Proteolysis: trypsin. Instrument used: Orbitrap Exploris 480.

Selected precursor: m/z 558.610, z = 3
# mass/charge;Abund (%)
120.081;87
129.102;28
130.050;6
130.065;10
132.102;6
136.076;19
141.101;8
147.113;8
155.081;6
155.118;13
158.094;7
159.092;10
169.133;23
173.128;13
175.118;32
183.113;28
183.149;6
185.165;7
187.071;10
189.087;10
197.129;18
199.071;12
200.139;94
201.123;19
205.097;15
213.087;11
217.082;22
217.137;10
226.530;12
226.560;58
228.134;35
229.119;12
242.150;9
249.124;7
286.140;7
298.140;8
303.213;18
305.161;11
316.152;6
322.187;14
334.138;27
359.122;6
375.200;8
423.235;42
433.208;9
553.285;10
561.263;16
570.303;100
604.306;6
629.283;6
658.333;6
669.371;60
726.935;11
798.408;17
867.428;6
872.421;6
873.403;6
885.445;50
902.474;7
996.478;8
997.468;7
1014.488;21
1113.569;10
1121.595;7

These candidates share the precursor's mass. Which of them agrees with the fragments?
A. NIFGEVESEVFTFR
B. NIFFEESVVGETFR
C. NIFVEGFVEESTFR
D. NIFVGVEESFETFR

A
Matched b and y ions stand at 11 for A, 5 for B, 7 for C and 5 for D.

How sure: 0.99
Interpreted peaks: 570.303 is y4 | 200.139 is a2 | 120.081 is immonium F | 669.371 is y5 | 885.445 is y7 | 423.235 is y3 | 228.134 is b2 | 175.118 is y1 | 334.138 is FGE internal | 217.082 is ES internal | 1014.488 is y8 | 201.123 is EV-CO internal | 798.408 is y6 | 561.263 is b5 | 205.097 is FG internal | 322.187 is y2 | 199.071 is ES-H2O internal | 229.119 is EV internal | 305.161 is y2-NH3 | 187.071 is GE internal | 189.087 is ES-CO internal | 433.208 is FGEV internal | 375.200 is b3 | 996.478 is y8-H2O | 298.140 is VES-H2O internal | 286.140 is GEV internal | 158.094 is y1-NH3 | 997.468 is y8-NH3 | 249.124 is FT internal | 867.428 is y7-H2O | 316.152 is VES internal